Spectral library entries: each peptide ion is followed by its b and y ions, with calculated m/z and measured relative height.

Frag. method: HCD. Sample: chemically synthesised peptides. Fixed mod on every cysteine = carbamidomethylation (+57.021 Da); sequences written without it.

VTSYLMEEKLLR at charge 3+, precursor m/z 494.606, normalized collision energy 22
201.123 16 b2
459.758 2 y7^2+
516.299 6 y8^2+
597.831 9 y9^2+
641.347 100 y10^2+
691.871 50 y11^2+
787.467 1 y6
918.508 2 y7

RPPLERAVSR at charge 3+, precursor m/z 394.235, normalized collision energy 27
175.119 6 y1
254.161 10 b2
262.151 5 y2
294.682 18 y5^2+
361.219 7 y3
375.224 13 b6^2+
410.743 2 b7^2+
432.257 15 y4
460.277 7 b8^2+
464.272 22 y8^2+
503.793 13 b9^2+
512.799 100 y9^2+
593.341 10 b5
927.537 1 y8
1024.590 1 y9

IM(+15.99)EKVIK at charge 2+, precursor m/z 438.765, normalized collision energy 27
147.113 80 y1
260.197 25 y2
261.127 25 b2
359.265 13 y3
365.712 2 b6^2+
382.223 89 y6^2+
390.169 11 b3
487.360 17 y4
518.264 13 b4
616.403 100 y5
730.417 47 b6
763.438 100 y6

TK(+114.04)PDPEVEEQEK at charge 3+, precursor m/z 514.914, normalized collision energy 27
147.113 16 y1
276.155 8 y2
327.166 10 b5^2+
344.193 56 b2
381.187 12 y6^2+
391.688 7 b6^2+
404.214 11 y3
494.235 29 y8^2+
533.257 33 y4
556.273 41 b4
600.275 14 y10^2+
653.325 23 b5
662.299 100 y5
761.368 78 y6
782.368 77 b6
881.436 13 b7
890.410 8 y7
987.463 8 y8

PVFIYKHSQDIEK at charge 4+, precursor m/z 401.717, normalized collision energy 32
147.113 60 y1
197.128 100 b2
276.155 41 y2
286.143 1 y7^3+
295.838 5 b7^3+
324.848 1 b8^3+
344.197 88 b3
389.239 31 y3
405.877 10 b10^3+
428.712 30 y7^2+
443.253 6 b7^2+
457.281 21 b4
469.914 3 y11^3+
486.769 2 b8^2+
492.759 17 y8^2+
504.266 33 y4
550.798 2 b9^2+
574.291 35 y9^2+
608.311 19 b10^2+
620.344 4 b5
630.833 18 y10^2+
632.325 6 y5
704.367 17 y11^2+
719.357 36 y6
748.439 2 b6
856.416 49 y7
984.511 11 y8
1147.574 4 y9

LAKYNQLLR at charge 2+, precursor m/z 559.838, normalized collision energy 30
175.119 38 y1
185.128 27 b2
288.203 25 y2
401.287 29 y3
467.777 100 y7^2+
476.287 2 b4
503.296 67 y8^2+
529.346 49 y4
590.330 7 b5
643.389 9 y5
718.388 6 b6
806.452 33 y6
831.472 6 b7
934.547 77 y7
944.556 4 b8
1005.584 34 y8